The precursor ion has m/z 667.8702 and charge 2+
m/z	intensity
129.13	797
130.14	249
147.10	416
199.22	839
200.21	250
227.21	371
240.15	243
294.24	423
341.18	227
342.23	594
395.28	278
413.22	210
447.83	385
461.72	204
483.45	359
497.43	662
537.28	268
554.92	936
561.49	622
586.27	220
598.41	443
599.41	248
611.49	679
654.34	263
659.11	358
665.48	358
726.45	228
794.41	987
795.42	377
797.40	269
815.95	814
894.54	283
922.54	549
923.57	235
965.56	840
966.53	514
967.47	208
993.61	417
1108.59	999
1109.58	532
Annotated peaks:
y1 147.10
y2 294.24
y5 537.28
y6 665.48
y7 794.41
y8 922.54
y9 993.61
y9^2 497.43
y10 1108.59
y10^2 554.92
y11^2 611.49
b2 227.21
b3 342.23
b4 413.22
y1-H2O 129.13
a2 199.22
y3 or b4-H2O 395.28
y8^2 or b9-H2O^2 461.72
prec-H2O^2 659.11
y7 13C 795.42
y8 13C 923.57
y10 13C 1109.58
Match: LLDAKEQAATFK
Est. probability: 0.99
Molecular formula: C60H99N15O19
Monoisotopic mass: 1333.7242 Da
Protein: ATP-dependent RNA helicase DHX29 (DHX29, Q7Z478)
Precursor neutral mass: 1333.726 Da
Order not fixed by the main ion series: A8-T10

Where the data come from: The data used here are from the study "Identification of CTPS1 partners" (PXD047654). organism=Homo sapiens. The sample: strain: HEK293T; material: cells; extract: GFP-Trap immunoprecipitate, on-bead tryptic digest. Enzyme: trypsin. Peptides were fragmented with HCD and the spectra were recorded on Orbitrap Fusion. Fragment tolerance: 0.5 m/z.